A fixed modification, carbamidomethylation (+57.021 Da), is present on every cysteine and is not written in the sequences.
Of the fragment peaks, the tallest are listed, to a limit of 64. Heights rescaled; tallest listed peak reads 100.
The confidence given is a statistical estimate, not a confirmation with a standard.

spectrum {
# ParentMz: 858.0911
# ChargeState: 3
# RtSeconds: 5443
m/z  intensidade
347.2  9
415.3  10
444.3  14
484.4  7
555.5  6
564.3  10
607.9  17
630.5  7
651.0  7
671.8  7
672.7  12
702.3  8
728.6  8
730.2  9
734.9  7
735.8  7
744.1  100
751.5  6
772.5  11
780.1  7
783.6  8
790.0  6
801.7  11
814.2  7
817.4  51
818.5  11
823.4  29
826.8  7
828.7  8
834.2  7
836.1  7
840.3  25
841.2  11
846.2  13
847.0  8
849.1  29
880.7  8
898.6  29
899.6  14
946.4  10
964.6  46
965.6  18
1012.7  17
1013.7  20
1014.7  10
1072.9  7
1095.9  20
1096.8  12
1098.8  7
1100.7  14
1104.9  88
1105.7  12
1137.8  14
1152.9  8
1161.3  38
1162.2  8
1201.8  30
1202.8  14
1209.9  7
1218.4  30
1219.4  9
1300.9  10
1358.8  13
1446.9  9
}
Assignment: HNIPVSINHDSPYSIDQNLWGR(+10.01), probability 0.99
Modified residues: a heavy SILAC label on R22
Molecular formula: C107[13C]6H168N30[15N]4O35
Calculated mass: 2571.2494 Da
Precursor error: +0.8 ppm
Intensity explained: 30%
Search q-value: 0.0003
Source protein: Argininosuccinate synthase (argG, A6QFH2)
Residues: 160-181
Species: Staphylococcus aureus
Marked peaks: 783.6 y6; 898.6 y7; 1098.8 y9; 1358.8 y11; 1104.9 y19^2+; 1161.3 y20^2+; 1218.4 y21^2+; 1012.7 b9; 564.3 b10^2+; 607.9 b11^2+; 880.7 y7-18; 347.2 b3-18; 444.3 b4-18; 630.5 b6-18; 899.6 y7 isotope

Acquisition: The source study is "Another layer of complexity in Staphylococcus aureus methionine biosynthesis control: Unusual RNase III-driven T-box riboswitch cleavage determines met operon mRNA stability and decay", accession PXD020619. Organism(s): Staphylococcus aureus subsp. aureus str. Newman. The protein sample was treated with trypsin for digestion. Fragmentation was carried out by CID. Fragments were measured at unit resolution, so match them within 0.5 m/z.